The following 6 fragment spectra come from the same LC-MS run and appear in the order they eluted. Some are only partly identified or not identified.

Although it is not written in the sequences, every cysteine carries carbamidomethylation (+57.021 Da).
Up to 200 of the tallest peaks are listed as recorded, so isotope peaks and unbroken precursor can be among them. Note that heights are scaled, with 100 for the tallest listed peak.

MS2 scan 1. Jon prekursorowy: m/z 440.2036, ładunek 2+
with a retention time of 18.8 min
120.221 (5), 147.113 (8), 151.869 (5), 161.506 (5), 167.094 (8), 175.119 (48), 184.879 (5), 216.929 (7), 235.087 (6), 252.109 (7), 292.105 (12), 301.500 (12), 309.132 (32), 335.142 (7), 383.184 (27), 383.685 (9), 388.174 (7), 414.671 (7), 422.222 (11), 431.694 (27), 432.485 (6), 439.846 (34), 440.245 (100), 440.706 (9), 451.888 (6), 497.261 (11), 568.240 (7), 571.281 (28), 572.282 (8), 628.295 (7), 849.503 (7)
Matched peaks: nothing assigned
Matches: no peptide assigned

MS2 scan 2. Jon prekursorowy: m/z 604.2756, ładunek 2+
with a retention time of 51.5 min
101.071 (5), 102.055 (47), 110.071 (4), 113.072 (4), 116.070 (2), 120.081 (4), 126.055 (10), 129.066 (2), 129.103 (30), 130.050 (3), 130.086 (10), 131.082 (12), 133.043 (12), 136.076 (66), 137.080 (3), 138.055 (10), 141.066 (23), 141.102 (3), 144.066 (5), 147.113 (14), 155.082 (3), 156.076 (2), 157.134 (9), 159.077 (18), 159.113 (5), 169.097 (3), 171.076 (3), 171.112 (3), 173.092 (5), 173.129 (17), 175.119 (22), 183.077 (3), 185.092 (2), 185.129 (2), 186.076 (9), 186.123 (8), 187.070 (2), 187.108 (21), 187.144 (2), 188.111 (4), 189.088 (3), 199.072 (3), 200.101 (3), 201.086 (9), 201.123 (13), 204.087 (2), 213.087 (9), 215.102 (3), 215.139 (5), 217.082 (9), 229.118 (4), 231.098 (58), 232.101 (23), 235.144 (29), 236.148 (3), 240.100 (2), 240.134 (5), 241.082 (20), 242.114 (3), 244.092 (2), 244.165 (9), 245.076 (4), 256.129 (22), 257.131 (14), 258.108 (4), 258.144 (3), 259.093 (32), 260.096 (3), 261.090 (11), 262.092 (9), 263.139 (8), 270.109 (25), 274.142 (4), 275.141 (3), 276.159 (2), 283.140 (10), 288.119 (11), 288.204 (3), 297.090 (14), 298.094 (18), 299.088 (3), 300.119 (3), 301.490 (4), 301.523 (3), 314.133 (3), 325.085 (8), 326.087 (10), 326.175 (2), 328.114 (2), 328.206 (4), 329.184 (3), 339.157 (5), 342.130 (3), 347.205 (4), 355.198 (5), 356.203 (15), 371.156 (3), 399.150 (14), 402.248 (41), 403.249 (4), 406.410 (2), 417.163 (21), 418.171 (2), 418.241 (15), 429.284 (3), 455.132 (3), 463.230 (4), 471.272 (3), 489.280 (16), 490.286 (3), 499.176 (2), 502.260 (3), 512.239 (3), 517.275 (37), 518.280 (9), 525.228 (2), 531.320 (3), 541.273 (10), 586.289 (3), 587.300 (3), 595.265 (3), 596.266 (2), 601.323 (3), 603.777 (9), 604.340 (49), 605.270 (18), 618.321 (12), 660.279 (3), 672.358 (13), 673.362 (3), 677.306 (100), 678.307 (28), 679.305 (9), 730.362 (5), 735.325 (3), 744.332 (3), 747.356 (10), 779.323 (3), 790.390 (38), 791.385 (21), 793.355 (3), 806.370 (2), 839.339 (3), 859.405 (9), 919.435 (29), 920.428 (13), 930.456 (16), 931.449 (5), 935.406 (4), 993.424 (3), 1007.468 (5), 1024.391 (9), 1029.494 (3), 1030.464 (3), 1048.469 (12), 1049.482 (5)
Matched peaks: nothing assigned
Matches: not identified

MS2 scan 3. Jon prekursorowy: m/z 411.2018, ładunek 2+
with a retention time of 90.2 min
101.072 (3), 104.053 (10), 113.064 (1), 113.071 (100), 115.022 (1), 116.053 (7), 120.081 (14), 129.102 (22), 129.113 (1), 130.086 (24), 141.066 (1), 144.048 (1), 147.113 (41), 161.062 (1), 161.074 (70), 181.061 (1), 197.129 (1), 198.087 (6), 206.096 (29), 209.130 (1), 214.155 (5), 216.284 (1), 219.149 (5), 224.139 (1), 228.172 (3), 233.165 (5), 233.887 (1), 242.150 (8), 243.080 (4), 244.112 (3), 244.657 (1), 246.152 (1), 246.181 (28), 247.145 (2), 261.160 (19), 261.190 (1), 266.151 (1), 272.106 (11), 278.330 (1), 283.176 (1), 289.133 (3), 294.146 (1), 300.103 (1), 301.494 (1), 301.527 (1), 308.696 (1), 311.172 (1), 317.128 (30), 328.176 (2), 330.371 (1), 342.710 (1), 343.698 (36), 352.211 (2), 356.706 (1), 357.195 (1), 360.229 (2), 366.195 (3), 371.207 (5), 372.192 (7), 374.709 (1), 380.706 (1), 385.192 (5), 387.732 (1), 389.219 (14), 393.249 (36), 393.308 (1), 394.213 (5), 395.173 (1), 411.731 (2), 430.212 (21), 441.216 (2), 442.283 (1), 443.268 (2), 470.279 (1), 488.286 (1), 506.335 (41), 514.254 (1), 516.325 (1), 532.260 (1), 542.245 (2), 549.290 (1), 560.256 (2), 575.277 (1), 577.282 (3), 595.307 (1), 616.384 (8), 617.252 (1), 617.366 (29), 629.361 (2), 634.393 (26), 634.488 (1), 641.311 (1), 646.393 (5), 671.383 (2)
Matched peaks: nothing assigned
Matches: none found

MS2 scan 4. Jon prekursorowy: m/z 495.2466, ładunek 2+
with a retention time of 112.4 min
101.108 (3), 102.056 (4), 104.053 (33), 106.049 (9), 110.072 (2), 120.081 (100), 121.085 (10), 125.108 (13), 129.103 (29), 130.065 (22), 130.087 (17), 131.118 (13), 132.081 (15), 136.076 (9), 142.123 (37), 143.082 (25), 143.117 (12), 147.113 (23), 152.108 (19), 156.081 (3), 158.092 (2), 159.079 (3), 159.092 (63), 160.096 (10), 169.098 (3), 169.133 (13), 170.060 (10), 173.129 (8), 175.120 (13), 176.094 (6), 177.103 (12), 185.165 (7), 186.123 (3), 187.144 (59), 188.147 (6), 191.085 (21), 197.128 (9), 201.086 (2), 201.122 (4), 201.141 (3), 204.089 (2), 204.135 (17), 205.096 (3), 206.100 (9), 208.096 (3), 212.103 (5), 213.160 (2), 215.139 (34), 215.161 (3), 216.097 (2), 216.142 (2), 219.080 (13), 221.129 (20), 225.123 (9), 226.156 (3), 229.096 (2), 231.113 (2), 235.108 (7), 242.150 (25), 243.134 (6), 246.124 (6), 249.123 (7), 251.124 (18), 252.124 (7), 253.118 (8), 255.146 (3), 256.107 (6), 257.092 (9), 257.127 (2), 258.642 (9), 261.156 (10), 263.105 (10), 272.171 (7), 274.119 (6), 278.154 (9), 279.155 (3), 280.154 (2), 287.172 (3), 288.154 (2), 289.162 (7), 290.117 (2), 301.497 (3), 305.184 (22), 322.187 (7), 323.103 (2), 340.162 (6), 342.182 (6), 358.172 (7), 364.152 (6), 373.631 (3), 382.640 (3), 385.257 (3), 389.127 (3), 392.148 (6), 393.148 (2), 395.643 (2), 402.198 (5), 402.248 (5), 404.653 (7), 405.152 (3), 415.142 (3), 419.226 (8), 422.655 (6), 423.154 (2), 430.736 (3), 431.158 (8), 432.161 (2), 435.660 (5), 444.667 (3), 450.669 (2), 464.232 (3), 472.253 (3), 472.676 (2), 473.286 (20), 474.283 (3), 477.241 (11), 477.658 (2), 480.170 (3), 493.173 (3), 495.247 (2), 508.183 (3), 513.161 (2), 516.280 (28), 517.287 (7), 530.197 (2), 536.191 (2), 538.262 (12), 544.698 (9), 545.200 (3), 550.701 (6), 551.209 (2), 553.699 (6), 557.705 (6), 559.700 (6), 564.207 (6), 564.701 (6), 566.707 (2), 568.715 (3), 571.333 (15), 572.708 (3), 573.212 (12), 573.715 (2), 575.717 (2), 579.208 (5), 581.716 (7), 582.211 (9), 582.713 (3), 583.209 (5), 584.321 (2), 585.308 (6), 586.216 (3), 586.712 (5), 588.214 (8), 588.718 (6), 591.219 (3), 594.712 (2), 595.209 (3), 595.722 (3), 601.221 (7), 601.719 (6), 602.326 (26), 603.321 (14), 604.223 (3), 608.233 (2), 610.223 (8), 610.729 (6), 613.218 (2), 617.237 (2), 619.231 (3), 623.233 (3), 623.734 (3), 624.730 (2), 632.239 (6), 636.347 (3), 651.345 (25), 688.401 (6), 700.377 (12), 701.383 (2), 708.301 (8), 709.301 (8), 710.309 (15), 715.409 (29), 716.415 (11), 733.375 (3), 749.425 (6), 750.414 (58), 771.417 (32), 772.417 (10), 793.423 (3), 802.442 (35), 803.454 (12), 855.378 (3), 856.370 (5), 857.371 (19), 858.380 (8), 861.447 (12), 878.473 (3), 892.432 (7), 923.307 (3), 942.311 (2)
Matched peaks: 102.06 imm E | 104.05 imm M | 158.09 y1-NH3 | 159.09 imm W | 160.10 imm W isotope | 175.12 y1 | 191.09 a2 | 219.08 b2 | 255.15 y2-NH3 | 272.17 y2 | 290.12 b3 | 342.18 y5-NH3^2 | 385.26 y3 | 495.25 p^2 | 571.33 y4 | 700.38 y5 | 701.38 y5 isotope | 771.42 y6 | 772.42 y6 isotope
Matches:
- SMAEWLPR (medium)
Another precursor seems to contribute: WSLEALNR, charge 2, m/z 494.76; its peaks: 274.12 b2 | 289.16 y2 | 402.25 y3 | 473.29 y4 | 602.33 y5 | 715.41 y6 | 802.44 y7

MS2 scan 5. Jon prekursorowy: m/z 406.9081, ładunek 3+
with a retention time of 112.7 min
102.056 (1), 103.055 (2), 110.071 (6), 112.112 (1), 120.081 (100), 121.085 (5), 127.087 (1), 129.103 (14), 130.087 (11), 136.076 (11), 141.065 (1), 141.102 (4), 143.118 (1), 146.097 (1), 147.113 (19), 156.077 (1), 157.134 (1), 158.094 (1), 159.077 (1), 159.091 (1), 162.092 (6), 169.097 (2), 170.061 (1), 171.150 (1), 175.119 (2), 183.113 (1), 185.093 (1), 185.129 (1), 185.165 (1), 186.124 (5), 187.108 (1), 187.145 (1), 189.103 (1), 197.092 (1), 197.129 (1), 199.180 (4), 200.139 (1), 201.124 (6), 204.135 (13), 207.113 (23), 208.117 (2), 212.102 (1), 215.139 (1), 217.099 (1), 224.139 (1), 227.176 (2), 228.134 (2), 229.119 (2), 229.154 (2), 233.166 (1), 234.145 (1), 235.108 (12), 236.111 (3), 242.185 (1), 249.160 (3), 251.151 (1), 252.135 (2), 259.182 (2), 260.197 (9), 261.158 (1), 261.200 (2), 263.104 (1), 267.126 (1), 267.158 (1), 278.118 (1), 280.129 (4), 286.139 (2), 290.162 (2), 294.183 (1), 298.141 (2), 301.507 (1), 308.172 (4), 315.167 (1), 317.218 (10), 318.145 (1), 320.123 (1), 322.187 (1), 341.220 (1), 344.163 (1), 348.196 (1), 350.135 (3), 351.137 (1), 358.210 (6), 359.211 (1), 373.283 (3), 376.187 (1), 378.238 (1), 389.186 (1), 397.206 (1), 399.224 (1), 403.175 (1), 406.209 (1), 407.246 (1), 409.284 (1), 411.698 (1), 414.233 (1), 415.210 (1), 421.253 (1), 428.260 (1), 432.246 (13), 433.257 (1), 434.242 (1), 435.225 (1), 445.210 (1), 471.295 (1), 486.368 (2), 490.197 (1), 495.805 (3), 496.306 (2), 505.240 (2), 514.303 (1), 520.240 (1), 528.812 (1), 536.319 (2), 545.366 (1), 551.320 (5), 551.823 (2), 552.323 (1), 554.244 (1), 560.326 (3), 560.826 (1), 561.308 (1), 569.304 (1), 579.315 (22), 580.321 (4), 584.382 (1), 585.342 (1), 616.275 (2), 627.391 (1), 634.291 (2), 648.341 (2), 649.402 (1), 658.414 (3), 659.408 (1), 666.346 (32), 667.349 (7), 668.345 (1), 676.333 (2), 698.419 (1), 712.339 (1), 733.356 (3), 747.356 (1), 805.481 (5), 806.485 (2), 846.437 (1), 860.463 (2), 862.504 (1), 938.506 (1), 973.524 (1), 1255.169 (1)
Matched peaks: 120.08 imm F | 121.09 imm F isotope | 129.10 y1-H2O | 130.09 y1-NH3 | 147.11 y1 | 183.11 b2-NH3 | 187.15 y3^2 | 200.14 b2 | 242.19 y2-H2O | 260.20 y2 | 261.20 y2 isotope | 286.14 int ADV | 298.14 b3-NH3 | 315.17 b3 | 373.28 y3 | 397.21 b4-NH3 | 399.22 int LGDI | 414.23 b4 | 415.21 b8-NH3^2 | 561.31 b5 | 658.41 y6 | 805.48 y7 | 806.49 y7 isotope | 846.44 b8
Matches:
- KADVFLGDIIK (medium)
- FQADTAVLLIK (very low)
More than one sequence is compatible with the scan.

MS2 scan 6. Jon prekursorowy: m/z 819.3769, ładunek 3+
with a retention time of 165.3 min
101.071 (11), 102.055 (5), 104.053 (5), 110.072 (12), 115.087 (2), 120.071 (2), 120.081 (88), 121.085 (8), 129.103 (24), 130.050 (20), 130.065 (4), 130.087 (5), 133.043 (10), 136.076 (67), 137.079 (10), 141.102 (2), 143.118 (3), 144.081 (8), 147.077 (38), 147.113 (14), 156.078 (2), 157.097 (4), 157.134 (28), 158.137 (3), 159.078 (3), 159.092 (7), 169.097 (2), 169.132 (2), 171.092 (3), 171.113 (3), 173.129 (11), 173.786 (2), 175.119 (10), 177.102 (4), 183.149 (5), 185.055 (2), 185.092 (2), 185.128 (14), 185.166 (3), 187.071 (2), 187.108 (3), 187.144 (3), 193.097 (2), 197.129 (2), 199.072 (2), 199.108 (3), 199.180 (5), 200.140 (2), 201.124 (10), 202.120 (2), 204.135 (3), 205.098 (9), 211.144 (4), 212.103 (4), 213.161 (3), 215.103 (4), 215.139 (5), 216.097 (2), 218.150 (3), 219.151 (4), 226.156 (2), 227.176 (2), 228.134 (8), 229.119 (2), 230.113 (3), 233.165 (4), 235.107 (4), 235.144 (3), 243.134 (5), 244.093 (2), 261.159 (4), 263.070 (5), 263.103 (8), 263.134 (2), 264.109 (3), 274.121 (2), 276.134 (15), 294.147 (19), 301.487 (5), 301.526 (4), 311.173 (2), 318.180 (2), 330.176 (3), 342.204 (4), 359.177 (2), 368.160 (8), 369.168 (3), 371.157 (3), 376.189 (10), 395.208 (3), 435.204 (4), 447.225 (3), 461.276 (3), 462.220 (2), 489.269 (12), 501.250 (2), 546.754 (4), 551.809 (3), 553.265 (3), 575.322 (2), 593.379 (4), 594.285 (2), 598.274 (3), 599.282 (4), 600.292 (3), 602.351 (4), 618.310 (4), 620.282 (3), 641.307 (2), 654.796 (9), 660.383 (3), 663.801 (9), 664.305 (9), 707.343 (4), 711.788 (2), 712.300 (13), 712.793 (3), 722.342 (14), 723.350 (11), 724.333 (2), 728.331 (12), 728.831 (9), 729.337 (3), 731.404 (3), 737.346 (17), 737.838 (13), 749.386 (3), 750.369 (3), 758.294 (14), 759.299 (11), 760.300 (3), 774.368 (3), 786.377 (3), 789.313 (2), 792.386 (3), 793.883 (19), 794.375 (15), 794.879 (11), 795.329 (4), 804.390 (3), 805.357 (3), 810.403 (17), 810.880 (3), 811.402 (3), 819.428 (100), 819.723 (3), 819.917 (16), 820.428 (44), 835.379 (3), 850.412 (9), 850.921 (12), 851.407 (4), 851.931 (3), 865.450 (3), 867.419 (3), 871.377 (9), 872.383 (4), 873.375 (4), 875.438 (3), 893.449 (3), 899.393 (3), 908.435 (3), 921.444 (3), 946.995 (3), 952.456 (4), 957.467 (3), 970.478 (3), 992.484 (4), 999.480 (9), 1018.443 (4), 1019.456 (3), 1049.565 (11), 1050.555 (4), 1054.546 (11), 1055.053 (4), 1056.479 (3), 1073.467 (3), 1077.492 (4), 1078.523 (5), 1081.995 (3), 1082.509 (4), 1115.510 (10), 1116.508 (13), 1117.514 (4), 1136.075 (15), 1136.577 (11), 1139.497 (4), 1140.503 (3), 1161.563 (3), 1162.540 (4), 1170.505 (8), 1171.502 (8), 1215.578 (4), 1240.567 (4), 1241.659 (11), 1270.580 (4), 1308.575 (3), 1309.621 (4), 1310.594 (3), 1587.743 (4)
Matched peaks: 101.07 imm Q | 102.06 imm E | 104.05 imm M | 110.07 imm H | 120.08 imm F | 121.09 imm F isotope | 130.05 y1-NH3 | 147.08 y1 | 226.16 b2 | 276.13 y2-H2O | 294.15 y2 | 368.16 int TEH | 371.16 int PGTD | 461.28 int SFLL | 546.75 b10^2 | 620.28 b11^2 | 654.80 b12-H2O^2 | 663.80 b12^2 | 664.31 b12^2 isotope | 722.34 b6 | 723.35 b6 isotope | 728.33 b13-H2O^2 | 728.83 b13-H2O^2 isotope | 729.34 b13-H2O^2 2nd isotope | 737.35 b13^2 | 793.88 b14^2 | 850.41 b15^2 | 850.92 b15^2 isotope | 1056.48 y18-H2O^2 | 1073.47 b19-NH3^2 | 1082.00 b19^2 | 1308.58 b12-H2O
Matches:
- KPTEHEPGTDFSFLLM[+15.9949]DSNFQ (fairly high)
Chemical formula: C109H158N26O37S
Theoretical neutral mass: 2455.1002 Da
Precursor mass error: +3.5 ppm
Bond coverage: 10 of 20
Order taken from the database: K1-P2, T3-E6, P7-D10, M16-N19

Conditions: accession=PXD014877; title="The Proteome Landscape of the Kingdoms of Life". The digest was prepared with trypsin. Fragmentation: HCD; instrument: Q Exactive.